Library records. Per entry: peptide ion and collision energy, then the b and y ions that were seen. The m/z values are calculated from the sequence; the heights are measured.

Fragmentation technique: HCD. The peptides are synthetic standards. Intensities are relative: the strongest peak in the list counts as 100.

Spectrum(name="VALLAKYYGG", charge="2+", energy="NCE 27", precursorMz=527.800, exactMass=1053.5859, data=[(658.320, 100, "y6"), (171.113, 73, "b2"), (771.404, 69, "y7"), (284.197, 55, "b3"), (884.488, 52, "y8"), (587.282, 21, "y5"), (955.525, 20, "y9"), (442.747, 18, "y8^2"), (133.061, 14, "y2"), (922.540, 8, "b8"), (759.476, 8, "b7"), (397.281, 7, "b4"), (459.187, 6, "y4"), (386.205, 4, "y7^2"), (296.124, 4, "y3"), (468.318, 3, "b5"), (596.413, 1, "b6"), (478.266, 1, "y9^2")])

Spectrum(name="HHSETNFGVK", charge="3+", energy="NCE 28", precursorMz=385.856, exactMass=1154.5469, data=[(275.125, 100, "b2"), (147.113, 95, "y1"), (303.203, 47, "y3"), (450.271, 44, "y4"), (564.314, 38, "y5"), (491.200, 35, "b4"), (246.104, 23, "b4^2"), (706.290, 22, "b6"), (665.362, 19, "y6"), (246.181, 14, "y2"), (362.157, 13, "b3"), (296.627, 12, "b5^2"), (592.247, 9, "b5"), (138.066, 9, "b2^2"), (225.639, 8, "y4^2"), (910.380, 6, "b8"), (181.582, 6, "b3^2"), (455.694, 5, "b8^2")])

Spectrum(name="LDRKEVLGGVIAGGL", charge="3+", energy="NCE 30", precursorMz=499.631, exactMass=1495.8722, data=[(132.102, 100, "y1"), (534.314, 79, "b10^2"), (189.123, 70, "y2"), (590.856, 52, "b11^2"), (246.145, 19, "y3"), (484.780, 16, "b9^2"), (683.396, 14, "b14^2"), (1067.621, 13, "b10"), (968.552, 9, "b9"), (317.182, 8, "y4"), (854.509, 8, "b7"), (654.885, 8, "b13^2"), (741.425, 6, "b6"), (692.401, 6, "y14^2"), (427.758, 6, "b7^2"), (911.531, 5, "b8"), (456.269, 4, "b8^2"), (642.357, 3, "b5"), (371.216, 3, "b6^2"), (229.118, 2, "b2"), (385.219, 2, "b3"), (556.837, 1, "y12^2"), (430.266, 1, "y5"), (257.161, 1, "b4^2")])

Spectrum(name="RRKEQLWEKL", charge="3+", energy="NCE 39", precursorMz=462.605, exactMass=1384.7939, data=[(132.102, 100, "y1"), (563.809, 96, "b8^2"), (499.288, 91, "b7^2"), (406.248, 58, "b6^2"), (260.197, 48, "y2"), (349.706, 46, "b5^2"), (627.857, 30, "b9^2"), (285.677, 24, "b4^2"), (698.406, 15, "b5"), (811.490, 13, "b6"), (389.239, 11, "y3"), (570.347, 9, "b4"), (221.156, 9, "b3^2"), (313.210, 9, "b2")])

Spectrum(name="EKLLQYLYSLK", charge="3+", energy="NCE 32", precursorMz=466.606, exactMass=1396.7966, data=[(510.292, 100, "y4"), (623.376, 45, "y5"), (347.229, 43, "y3"), (786.440, 35, "y6"), (147.113, 26, "y1"), (260.197, 24, "y2"), (371.229, 11, "b3"), (775.435, 8, "b6"), (612.372, 7, "b5"), (258.145, 6, "b2"), (255.650, 3, "y4^2"), (312.192, 1, "y5^2"), (914.498, 1, "y7"), (888.519, 1, "b7")])

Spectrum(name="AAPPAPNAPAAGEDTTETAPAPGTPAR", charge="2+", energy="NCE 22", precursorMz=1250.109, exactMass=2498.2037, data=[(1179.072, 100, "y25^2"), (1046.501, 11, "y22^2"), (690.357, 9, "b8"), (766.421, 9, "y8"), (598.331, 7, "y6"), (408.224, 5, "b5"), (343.209, 2, "y3"), (837.458, 2, "y9"), (1809.861, 2, "y19"), (619.320, 1, "b7"), (929.484, 1, "b11"), (1733.798, 1, "b19"), (938.505, 1, "y10"), (240.134, 1, "b3"), (1269.643, 1, "y13"), (858.447, 1, "b10"), (337.187, 1, "b4"), (1570.734, 1, "y16"), (1130.546, 1, "y24^2"), (175.119, 1, "y1"), (1214.591, 1, "y26^2"), (1230.575, 1, "b14"), (1384.670, 1, "y14"), (787.410, 1, "b9"), (505.277, 1, "b6"), (1901.888, 1, "b21"), (1082.019, 1, "y23^2"), (1115.548, 1, "b13"), (1561.713, 1, "b17"), (444.257, 1, "y4"), (669.368, 1, "y7"), (1067.548, 1, "y11"), (905.434, 1, "y19^2"), (1662.761, 1, "b18"), (501.278, 1, "y5"), (986.505, 1, "b12"), (1880.898, 1, "y20"), (1432.670, 1, "b16"), (1513.713, 1, "y15"), (1331.623, 1, "b15"), (940.953, 1, "y20^2"), (143.081, 1, "b2")])

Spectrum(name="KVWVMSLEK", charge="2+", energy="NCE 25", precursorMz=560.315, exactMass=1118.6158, data=[(892.460, 100, "y7"), (991.528, 44, "y8"), (228.171, 23, "b2"), (706.380, 20, "y6"), (607.312, 16, "y5"), (147.113, 13, "y1"), (973.518, 10, "b8"), (476.271, 8, "y4"), (414.250, 7, "b3"), (513.318, 6, "b4"), (276.155, 5, "y2"), (844.475, 4, "b7"), (644.359, 3, "b5"), (389.239, 2, "y3"), (446.733, 2, "y7^2"), (731.391, 2, "b6"), (496.268, 1, "y8^2"), (422.741, 1, "b7^2"), (366.199, 1, "b6^2"), (487.262, 1, "b8^2")])

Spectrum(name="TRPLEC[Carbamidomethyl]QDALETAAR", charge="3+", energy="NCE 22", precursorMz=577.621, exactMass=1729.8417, data=[(536.248, 100, "b9^2"), (547.283, 99, "y5"), (660.367, 59, "y6"), (500.729, 54, "b8^2"), (592.790, 46, "b10^2"), (418.241, 46, "y4"), (258.156, 26, "b2"), (731.405, 25, "y7"), (597.336, 24, "b5"), (846.432, 24, "y8"), (657.311, 20, "b11^2"), (737.354, 20, "y13^2"), (443.216, 19, "b7^2"), (1071.489, 19, "b9"), (330.687, 12, "y6^2"), (317.193, 11, "y3"), (567.764, 11, "y10^2"), (379.187, 10, "b6^2"), (757.366, 8, "b6"), (468.293, 8, "b4"), (1000.452, 7, "b8"), (246.156, 7, "y2"), (707.835, 6, "b12^2"), (885.425, 5, "b7"), (487.749, 4, "y9^2"), (299.171, 4, "b5^2"), (366.206, 4, "y7^2"), (974.490, 4, "y9"), (1184.573, 3, "b10"), (175.119, 3, "y1"), (274.145, 3, "y5^2"), (423.719, 2, "y8^2"), (632.285, 1, "y11^2"), (1134.521, 1, "y10"), (209.624, 1, "y4^2"), (778.872, 1, "b14^2"), (1313.615, 1, "b11"), (355.209, 1, "b3"), (688.827, 1, "y12^2")])